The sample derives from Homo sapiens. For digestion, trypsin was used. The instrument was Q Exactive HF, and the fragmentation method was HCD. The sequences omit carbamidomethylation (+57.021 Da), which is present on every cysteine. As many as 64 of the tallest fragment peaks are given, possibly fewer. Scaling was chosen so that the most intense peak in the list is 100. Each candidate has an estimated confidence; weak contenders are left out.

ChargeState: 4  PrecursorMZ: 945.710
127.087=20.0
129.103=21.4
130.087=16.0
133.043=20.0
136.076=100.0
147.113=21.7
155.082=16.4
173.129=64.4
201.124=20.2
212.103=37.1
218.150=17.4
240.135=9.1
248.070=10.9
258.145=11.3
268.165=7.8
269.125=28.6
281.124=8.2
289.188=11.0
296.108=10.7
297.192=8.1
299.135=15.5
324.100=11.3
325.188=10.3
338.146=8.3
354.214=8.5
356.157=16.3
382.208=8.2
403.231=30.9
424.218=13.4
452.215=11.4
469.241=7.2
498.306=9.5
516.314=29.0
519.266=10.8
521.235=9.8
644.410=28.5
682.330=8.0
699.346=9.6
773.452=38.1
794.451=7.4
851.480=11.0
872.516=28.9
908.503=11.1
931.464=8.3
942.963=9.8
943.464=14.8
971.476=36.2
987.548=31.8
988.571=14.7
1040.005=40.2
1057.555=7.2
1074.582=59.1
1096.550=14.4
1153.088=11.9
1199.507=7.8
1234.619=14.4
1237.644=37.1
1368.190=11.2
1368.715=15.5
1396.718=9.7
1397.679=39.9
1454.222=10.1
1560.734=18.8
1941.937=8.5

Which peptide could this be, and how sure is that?
1. SLGPNSCSANGPGLYLIHGPNLYCYSDVEKLNAAK: 99%

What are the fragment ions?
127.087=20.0 [int. GP-CO]
129.103=21.4 [y1-H2O]
130.087=16.0 [y1-NH3]
133.043=20.0 [immonium C(cam)]
136.076=100.0 [immonium Y]
147.113=21.7 [y1]
155.082=16.4 [int. GP]
173.129=64.4 [a2]
201.124=20.2 [b2]
212.103=37.1 [int. PN]
218.150=17.4 [y2]
240.135=9.1 [b3-H2O]
248.070=10.9 [int. SC]
258.145=11.3 [b3]
268.165=7.8 [int. LGP]
269.125=28.6 [int. GPN]
281.124=8.2 [int. PNS-H2O]
289.188=11.0 [y3]
296.108=10.7 [int. YC-CO]
297.192=8.1 [unknown]
299.135=15.5 [int. PNS]
324.100=11.3 [int. YC]
325.188=10.3 [int. PNL]
338.146=8.3 [unknown]
354.214=8.5 [unknown]
356.157=16.3 [int. GPNS]
382.208=8.2 [int. LGPN]
403.231=30.9 [y4]
424.218=13.4 [unknown]
452.215=11.4 [b5-NH3]
469.241=7.2 [b5]
498.306=9.5 [unknown]
516.314=29.0 [y5]
519.266=10.8 [unknown]
521.235=9.8 [unknown]
644.410=28.5 [y6]
682.330=8.0 [unknown]
699.346=9.6 [y12²⁺]
773.452=38.1 [y7]
794.451=7.4 [unknown]
851.480=11.0 [unknown]
872.516=28.9 [y8]
908.503=11.1 [unknown]
931.464=8.3 [unknown]
942.963=9.8 [y16²⁺]
943.464=14.8 [y16²⁺ M+1]
971.476=36.2 [y17²⁺]
987.548=31.8 [y9]
988.571=14.7 [unknown]
1040.005=40.2 [y18²⁺]
1057.555=7.2 [y10-NH3]
1074.582=59.1 [y10]
1096.550=14.4 [y19²⁺]
1153.088=11.9 [y20²⁺]
1199.507=7.8 [b13]
1234.619=14.4 [y21²⁺]
1237.644=37.1 [y11]
1368.190=11.2 [y24²⁺]
1368.715=15.5 [unknown]
1396.718=9.7 [y25²⁺]
1397.679=39.9 [y12]
1454.222=10.1 [unknown]
1560.734=18.8 [y13]
1941.937=8.5 [y17]

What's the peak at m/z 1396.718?
m/z 1396.718 represents y25²⁺, namely the last 25 residues (GPGLYLIHGPNLYCYSDVEKLNAAK), charge 2+.

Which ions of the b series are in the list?
b2, b3, b5 and b13.